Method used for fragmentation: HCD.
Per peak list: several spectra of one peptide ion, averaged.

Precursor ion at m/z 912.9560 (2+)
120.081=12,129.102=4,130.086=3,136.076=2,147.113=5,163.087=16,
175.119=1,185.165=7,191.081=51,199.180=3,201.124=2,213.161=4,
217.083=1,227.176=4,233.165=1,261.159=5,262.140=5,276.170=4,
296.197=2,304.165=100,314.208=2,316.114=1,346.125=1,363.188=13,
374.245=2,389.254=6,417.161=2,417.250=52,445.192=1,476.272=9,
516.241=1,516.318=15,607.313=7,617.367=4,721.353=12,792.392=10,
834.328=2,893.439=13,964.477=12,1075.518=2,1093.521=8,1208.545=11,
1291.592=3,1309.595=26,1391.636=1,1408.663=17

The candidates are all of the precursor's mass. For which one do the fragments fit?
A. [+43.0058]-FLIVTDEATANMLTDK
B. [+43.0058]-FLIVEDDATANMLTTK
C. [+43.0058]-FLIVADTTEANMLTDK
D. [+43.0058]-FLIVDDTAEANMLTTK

[+43.0058]-FLIVTDEATANMLTDK, choice A. Matches (b and y ions) = 18 for A, 7 for B, 13 for C and 7 for D.

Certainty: very strong
Fragment ions:
  120.081 immonium F
  129.102 y1-H2O
  130.086 y1-NH3
  147.113 y1
  163.087 a1
  185.165 int(IV-CO)
  191.081 b1
  199.180 int(LI-CO)
  201.124 int(VT)
  213.161 int(IV)
  217.083 int(TD)
  227.176 int(LI)
  262.140 y2
  276.170 a2
  296.197 int(IVT-H2O)
  304.165 b2
  314.208 int(IVT)
  316.114 int(DEA)
  346.125 int(TDE)
  363.188 y3
  389.254 a3
  417.161 int(TDEA)
  417.250 b3
  445.192 int(VTDE)
  476.272 y4
  516.318 b4
  607.313 y5
  617.367 b5
  721.353 y6
  792.392 y7
  893.439 y8
  964.477 y9
  1075.518 y10-H2O
  1093.521 y10
  1208.545 y11
  1291.592 y12-H2O
  1309.595 y12
  1391.636 y13-NH3
  1408.663 y13